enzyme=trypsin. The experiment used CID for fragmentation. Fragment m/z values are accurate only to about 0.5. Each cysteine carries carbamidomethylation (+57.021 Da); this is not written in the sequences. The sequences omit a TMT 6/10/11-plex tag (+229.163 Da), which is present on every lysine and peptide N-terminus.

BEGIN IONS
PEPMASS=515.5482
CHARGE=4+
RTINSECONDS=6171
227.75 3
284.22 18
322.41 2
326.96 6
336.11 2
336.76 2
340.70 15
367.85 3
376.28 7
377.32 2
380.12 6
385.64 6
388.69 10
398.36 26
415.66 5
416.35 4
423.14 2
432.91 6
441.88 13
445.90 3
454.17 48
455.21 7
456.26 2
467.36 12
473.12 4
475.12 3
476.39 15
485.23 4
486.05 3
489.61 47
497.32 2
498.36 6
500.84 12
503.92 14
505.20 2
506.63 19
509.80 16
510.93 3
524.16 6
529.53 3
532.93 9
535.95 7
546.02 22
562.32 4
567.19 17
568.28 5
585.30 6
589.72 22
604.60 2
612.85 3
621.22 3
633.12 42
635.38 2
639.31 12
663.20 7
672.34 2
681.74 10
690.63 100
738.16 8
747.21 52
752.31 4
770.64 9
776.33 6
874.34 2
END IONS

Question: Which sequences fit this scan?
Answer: SHILDSSIFSNRPK (confidence 0.99)

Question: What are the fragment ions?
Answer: {"690.63": "y10^2+", "747.21": "y11^2+", "454.17": "b2", "489.61": "y6^2+", "633.12": "y9^2+", "398.36": "b5^2+", "589.72": "y8^2+", "546.02": "y7^2+", "284.22": "b3^2+", "567.19": "b3", "340.70": "b4^2+", "476.39": "b7-H2O^2+", "441.88": "b6^2+", "532.93": "b8-H2O^2+", "376.28": "y1", "568.28": "b3 isotope", "485.23": "b7^2+", "473.12": "y2", "377.32": "y1 isotope"}

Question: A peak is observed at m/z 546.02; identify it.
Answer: At m/z 546.02 the ion is y7^2+, which denotes the last 7 residues (IFSNRPK), charge 2+.